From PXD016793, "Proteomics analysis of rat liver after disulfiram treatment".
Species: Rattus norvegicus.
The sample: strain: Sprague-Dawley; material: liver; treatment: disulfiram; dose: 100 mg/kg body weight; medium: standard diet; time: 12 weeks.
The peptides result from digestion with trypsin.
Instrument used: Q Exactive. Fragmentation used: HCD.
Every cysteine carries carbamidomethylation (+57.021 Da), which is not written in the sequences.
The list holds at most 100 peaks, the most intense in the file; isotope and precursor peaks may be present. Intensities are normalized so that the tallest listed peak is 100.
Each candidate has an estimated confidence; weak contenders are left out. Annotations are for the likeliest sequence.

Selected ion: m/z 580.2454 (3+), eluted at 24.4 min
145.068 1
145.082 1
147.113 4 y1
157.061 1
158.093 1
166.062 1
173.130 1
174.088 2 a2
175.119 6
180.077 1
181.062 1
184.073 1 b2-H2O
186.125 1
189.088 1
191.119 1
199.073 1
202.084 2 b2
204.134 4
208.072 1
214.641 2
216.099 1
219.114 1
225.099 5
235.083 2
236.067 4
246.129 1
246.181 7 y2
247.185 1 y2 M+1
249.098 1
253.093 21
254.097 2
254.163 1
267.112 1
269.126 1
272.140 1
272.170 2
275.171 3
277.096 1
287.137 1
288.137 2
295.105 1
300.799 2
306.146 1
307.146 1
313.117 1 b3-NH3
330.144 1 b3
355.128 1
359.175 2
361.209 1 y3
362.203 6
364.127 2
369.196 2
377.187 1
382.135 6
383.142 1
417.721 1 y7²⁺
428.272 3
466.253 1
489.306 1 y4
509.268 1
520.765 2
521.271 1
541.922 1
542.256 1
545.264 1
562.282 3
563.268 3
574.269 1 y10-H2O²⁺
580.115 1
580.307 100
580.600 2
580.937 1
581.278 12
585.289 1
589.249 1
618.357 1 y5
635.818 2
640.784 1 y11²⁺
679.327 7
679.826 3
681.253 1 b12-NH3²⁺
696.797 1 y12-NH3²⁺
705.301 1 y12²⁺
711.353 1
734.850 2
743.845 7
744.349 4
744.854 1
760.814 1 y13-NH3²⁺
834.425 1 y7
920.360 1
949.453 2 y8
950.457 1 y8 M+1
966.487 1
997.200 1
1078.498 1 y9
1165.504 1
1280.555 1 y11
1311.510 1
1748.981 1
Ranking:
1. NSQEDSEDSEEKDVK [high, 99%]
Modified residues: none; Elemental formula: C67H107N19O35; Share of listed intensity explained: 10%